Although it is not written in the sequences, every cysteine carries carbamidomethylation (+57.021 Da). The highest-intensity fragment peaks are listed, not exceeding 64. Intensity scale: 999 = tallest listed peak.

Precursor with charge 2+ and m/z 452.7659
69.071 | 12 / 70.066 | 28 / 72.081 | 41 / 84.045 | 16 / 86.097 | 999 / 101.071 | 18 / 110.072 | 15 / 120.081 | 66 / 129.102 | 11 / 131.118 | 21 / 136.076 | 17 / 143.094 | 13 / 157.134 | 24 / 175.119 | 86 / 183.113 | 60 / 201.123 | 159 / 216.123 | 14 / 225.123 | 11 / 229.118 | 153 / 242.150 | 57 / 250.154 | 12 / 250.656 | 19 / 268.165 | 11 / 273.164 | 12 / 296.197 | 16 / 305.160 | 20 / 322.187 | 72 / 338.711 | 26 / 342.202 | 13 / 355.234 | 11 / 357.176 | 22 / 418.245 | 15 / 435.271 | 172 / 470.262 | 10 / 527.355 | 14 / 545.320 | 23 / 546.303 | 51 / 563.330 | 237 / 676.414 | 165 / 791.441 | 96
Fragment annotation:
175.119,y1 +R
322.187,y2 +F
435.271,y3 +L
563.330,y4 +Q
676.414,y5 +I
338.711,y5++
791.441,y6 +D
229.118,b2 +LD
342.202,b3 +I
470.262,b4 +Q
305.160,y2-NH3
418.245,y3-NH3
545.320,y4-H2O
546.303,y4-NH3
201.123,a2
242.150,int(IQ)
355.234,int(IQL)
357.176,int(DIQ)
84.045,imm. Q-NH3
86.097,imm. L/I
101.071,imm. Q
120.081,imm. F
Best hit: LDIQLFR
Estimated confidence: 0.99
Explained intensity: 88%
Bonds covered: 6 of 6
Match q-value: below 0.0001
Species: Cupriavidus necator
Observed mass: 903.517 Da

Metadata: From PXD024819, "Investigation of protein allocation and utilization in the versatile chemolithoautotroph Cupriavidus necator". Species sampled: Cupriavidus necator H16. Conditions of this sample: strain: H16 (DSM 428); genome: GCA_000009285.2; material: whole cells; setting: chemostat steady state; medium: minimal medium, ammonium limitation (fructose carbon source); dilution rate: 0.20 per hour. Enzyme used for proteolysis: trypsin. Mass spectrometer: Q Exactive HF. Fragmentation method: HCD.